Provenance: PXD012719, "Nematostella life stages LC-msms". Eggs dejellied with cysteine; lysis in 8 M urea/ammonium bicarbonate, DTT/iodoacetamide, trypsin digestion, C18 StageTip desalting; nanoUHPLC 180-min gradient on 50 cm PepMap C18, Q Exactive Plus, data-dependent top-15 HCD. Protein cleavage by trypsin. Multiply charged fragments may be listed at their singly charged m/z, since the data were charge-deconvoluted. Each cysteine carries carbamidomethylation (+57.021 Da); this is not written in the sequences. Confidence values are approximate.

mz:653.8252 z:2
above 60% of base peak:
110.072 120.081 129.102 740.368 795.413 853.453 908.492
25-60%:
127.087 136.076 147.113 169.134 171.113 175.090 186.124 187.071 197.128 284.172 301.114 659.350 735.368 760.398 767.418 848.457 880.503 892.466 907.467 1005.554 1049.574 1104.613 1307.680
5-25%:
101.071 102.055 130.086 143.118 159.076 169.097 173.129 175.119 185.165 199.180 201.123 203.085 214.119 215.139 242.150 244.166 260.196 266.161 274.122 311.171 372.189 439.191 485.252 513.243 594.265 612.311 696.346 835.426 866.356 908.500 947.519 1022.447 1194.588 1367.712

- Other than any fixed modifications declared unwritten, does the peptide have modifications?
  No reportable modification.

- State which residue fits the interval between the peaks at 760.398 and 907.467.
  Gap 147.069: phenylalanine (F), residue mass 147.068.

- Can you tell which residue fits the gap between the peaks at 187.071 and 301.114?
  Gap: 114.043 | Match: asparagine (N) | Residue mass: 114.043

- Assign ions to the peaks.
  imm(Q) (101.071), imm(E) (102.055), imm(F) (120.081), y1-H2O+ (129.102), y1-NH3+ (130.086), y1+ (147.113), a2+ (159.076), b2+ (187.071), b3+ (301.114), y6-NH3++ (372.189), y5+ (659.350), y6+ (760.398), y7+ (907.467)

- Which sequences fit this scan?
  GENVFTPTQWK
How sure: 99%

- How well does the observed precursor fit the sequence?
  Calc. m/z 653.8250, error +0.4 ppm.

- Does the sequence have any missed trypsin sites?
  It has none.

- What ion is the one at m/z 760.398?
  m/z 760.398 = y6+; the last 6 residues (TPTQWK), charge 1+.